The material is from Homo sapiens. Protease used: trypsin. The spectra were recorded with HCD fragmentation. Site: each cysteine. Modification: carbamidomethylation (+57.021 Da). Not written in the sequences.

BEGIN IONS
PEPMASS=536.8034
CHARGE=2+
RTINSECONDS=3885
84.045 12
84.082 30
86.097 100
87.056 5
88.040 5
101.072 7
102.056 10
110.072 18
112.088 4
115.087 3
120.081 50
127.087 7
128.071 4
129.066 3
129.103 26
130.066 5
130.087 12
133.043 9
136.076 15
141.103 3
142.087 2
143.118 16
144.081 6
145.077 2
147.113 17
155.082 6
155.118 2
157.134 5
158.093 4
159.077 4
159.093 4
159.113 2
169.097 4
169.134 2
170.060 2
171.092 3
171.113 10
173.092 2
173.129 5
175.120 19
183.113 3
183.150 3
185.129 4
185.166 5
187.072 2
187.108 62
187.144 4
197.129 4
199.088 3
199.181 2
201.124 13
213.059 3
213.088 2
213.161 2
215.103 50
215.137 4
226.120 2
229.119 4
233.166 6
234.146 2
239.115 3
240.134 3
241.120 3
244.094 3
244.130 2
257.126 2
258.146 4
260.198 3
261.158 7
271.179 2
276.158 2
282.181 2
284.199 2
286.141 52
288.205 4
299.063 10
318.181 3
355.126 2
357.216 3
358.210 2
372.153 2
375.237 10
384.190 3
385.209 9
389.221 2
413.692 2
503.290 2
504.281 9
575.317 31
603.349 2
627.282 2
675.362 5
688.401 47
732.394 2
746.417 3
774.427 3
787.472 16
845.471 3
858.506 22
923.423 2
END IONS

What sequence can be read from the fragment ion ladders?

A precursor at m/z 536.8034 with charge 2+ means a neutral mass of 1071.592 Da.

The y series goes from the C-terminus, and its starting value is water plus a proton (19.018):
y1 175.120: +156.102 = R
y2 288.205: +113.085 = L/I
y3 375.237: +87.032 = S
y4 504.281: +129.044 = E
y5 575.317: +71.036 = A
y6 688.401: +113.084 = L/I
y7 787.472: +99.071 = V
y8 858.506: +71.034 = A
Step from the last y ion to MH+: 214.09 = a mass that would fit D + V

b ladder, starting at 1.007 for a proton, read from the N-terminus:
b2 215.103: +214.096 = a mass that would fit D + V
b3 286.141: +71.038 = A
b4 385.209: +99.068 = V

Result: [gap 214.096]AVLAESLR, incomplete where a mass is shown. Any L could be I.

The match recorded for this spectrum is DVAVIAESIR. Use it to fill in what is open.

Gap 214.096 -> DV (214.095)
Total: 1071.592 Da calculated, 1071.592 Da from the precursor.

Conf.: secure, 99%
Ions assigned: 84.045 immonium E-H2O; 86.097 immonium L/I; 88.040 a1+; 102.056 immonium E; 112.088 immonium R-NH3; 143.118 int(VA-CO); 157.134 int(IA-CO); 158.093 y1-NH3+; 171.113 int(VA); 173.129 int(SI-CO); 175.120 y1+; 183.113 int(SI-H2O); 185.129 int(IA); 185.166 int(VI-CO); 187.108 a2+; 201.124 int(SI); 213.161 int(VI); 215.103 b2+; 258.146 a3+; 271.179 y2-NH3+; 284.199 int(AVI); 286.141 b3+; 288.205 y2+; 357.216 a4+; 358.210 y3-NH3+; 375.237 y3+; 385.209 b4+; 504.281 y4+; 575.317 y5+; 688.401 y6+; 787.472 y7+; 858.506 y8+